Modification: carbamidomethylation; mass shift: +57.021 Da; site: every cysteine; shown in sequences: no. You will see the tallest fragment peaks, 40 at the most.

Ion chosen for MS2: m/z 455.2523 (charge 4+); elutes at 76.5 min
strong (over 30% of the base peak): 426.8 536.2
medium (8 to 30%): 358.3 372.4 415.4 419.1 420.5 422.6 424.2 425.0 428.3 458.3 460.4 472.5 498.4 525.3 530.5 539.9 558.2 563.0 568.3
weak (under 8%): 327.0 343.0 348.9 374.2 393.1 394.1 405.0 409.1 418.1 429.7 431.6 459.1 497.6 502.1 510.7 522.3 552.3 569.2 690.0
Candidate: DPNLTYAKSLVARVDR
How sure: 0.99
Molecular formula: C79H132N24O25 | Theoretical neutral mass: 1816.9795 Da | Precursor error: +0.3 ppm | Share of listed intensity explained: 43% | From protein: Phosphoglucomutase (SPBC32F12.10, O74374) | Taxon: Schizosaccharomyces pombe | Order taken from the database: D1-P2, S9-L10, V11-R16
Peaks accounted for: 327.0 [b3]; 358.3 [y6^2+]; 426.8 [y11^3+]; 458.3 [y8^2+]; 522.3 [y9^2+]; 536.2 [y14^3+]; 552.3 [b10^2+]; 558.2 [y10^2+]; 690.0 [y12^2+]

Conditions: Biological source: Schizosaccharomyces pombe OY26. Cells lysed in RIPA with protease inhibitors, short in-gel run on 4-12% Bis-Tris gel, reduction/alkylation, in-gel digestion (AspN or GluC, 16 h), C18 StageTip desalting; nanoLC C18 110 min gradient, Orbitrap Elite, top-20 CID in ion trap. The sample: strain: oy26; material: whole cell lysate; extract: in-gel digest with AspN. enzyme=Asp-N. Fragment spectra were generated by CID and measured on LTQ Orbitrap Elite. The fragment scans are low resolution (about ±0.5 m/z).